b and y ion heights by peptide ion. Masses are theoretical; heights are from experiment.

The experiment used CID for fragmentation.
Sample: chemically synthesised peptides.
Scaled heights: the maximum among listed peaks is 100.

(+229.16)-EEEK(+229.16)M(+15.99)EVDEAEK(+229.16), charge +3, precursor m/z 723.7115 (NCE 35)
288.6814 2 y3++
359.2128 8 b1
376.2757 31 y1
460.2503 3 y6++
487.7816 4 b4++
488.2554 29 b2
505.3183 18 y2
561.2993 6 b5++
576.3555 27 y3
598.2893 2 y8++
617.2980 20 b3
625.8206 36 b6++
675.3548 36 b7++
705.3980 100 y4
732.8682 52 b8++
776.9183 15 y9++
797.3895 26 b9++
820.4250 31 y5
832.9081 16 b10++
841.4396 12 y10++
897.4294 37 b11++
905.9609 16 y11++
919.4934 21 y6
974.5559 72 b4
1048.5360 7 y7
1121.5913 2 b5

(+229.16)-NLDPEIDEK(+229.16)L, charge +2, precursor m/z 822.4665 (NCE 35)
344.2131 6 b1
457.2972 7 b2
489.3598 7 y2
572.3242 100 b3
618.4024 22 y3
733.4293 4 y4
756.9191 9 b9++
798.4195 4 b5
846.5134 5 y5
911.5035 2 b6
1026.5305 17 b7
1072.6088 94 y7
1155.5731 3 b8
1187.6357 6 y8
1300.7197 3 y9

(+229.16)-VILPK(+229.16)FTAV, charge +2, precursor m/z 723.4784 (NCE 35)
329.2386 33 b1
442.3227 43 b2
505.3623 12 b5++
555.4067 49 b3
578.8965 29 b6++
629.4204 47 b7++
652.4595 2 b4
664.9390 54 b8++
794.4974 4 y5
891.5501 100 y6
1004.6342 42 y7
1009.7174 1 b5
1117.7183 54 y8

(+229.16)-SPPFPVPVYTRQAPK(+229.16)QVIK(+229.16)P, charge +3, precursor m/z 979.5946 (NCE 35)
317.2022 9 b1
473.3285 7 y2
634.4288 4 y7++
658.3762 9 b4
685.4810 2 y4
799.9482 4 b12++
813.5396 4 y5
854.4974 7 b6
862.5510 2 y11++
883.9932 2 b14++
944.0826 4 y12++
951.5501 2 b7
1042.1432 30 y14++
1062.6222 4 b15++
1091.6775 2 y15++
1126.6514 11 b16++
1140.2039 52 y16++
1176.1857 11 b17++
1213.6819 11 b9
1232.7277 22 b18++
1262.2644 22 y18++
1267.8502 7 y7
1310.7908 100 y19++

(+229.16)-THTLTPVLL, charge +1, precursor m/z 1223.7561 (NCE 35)
468.2768 7 b2
569.3245 12 b3
682.4086 37 b4
783.4562 100 b5
880.5090 2 b6
893.5455 8 y8
979.5774 41 b7
1092.6615 78 b8

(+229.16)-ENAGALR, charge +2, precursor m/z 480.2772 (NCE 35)
175.1190 34 y1
288.2030 3 y2
301.1745 22 y6++
359.2401 19 y3
416.2616 8 y4
473.2557 9 b2
487.2987 7 y5
544.2928 8 b3
601.3416 49 y6
672.3514 100 b5
785.4355 63 b6

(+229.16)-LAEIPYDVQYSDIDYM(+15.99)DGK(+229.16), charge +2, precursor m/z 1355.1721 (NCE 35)
376.2757 4 y1
414.2914 8 b2
433.2972 55 y2
543.3340 100 b3
548.3242 4 y3
656.4180 100 b4
695.3596 8 y4
753.4708 4 b5
858.4229 37 y5
916.5341 12 b6
973.4498 11 y6
1027.4668 8 y15++
1031.5610 90 b7
1084.0088 1 y16++
1086.5339 27 y7
1130.6295 26 b8
1148.5300 1 y17++
1184.0486 6 y18++
1201.5608 19 y8
1258.6881 21 b9
1288.5929 13 y9
1421.7513 14 b10
1451.6561 11 y10
1508.7834 5 b11
1579.7147 10 y11
1623.8104 31 b12
1678.7832 30 y12
1736.8944 7 b13
1793.8101 5 y13
1851.9214 22 b14

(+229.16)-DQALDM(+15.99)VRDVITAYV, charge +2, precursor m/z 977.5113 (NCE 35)
345.1971 10 b1
544.2928 5 b3
645.3215 20 b9++
657.3769 10 b4
694.8557 10 b10++
751.3978 15 b11++
772.4039 60 b5
780.4138 5 y7
801.9216 25 b12++
805.4163 50 y14++
837.4401 65 b13++
919.4393 100 b6
936.5149 30 y8
1182.6188 25 y10